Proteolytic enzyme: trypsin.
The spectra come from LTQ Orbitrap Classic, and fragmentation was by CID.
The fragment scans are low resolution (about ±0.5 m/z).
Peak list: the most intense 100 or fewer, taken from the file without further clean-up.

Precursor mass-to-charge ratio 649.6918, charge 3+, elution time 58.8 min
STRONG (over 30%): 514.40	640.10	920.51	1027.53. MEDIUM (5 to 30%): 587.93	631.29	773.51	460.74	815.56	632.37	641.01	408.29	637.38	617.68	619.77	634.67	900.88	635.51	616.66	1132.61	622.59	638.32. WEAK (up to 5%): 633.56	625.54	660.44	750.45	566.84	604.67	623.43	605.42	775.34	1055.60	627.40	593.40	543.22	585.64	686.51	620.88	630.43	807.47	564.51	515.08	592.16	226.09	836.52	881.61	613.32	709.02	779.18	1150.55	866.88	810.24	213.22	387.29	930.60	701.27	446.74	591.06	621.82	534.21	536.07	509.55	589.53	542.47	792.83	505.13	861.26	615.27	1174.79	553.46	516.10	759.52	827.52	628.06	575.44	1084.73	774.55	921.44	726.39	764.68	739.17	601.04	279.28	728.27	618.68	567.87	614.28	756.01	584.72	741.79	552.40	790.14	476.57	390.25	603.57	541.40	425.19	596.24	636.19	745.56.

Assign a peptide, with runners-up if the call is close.
SFKPTVIFPDPATNSVVK
Reliability: very high

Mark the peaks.
  408.29 y8++
  460.74 b8++
  514.40 y10++
  587.93 y11++
  630.43 y6-NH3+
  660.44 b6+
  773.51 b7+
  774.55 b7+ isotope
  815.56 y8+
  920.51 b8+
  921.44 b8+ isotope
  1027.53 y10+
  1132.61 b10+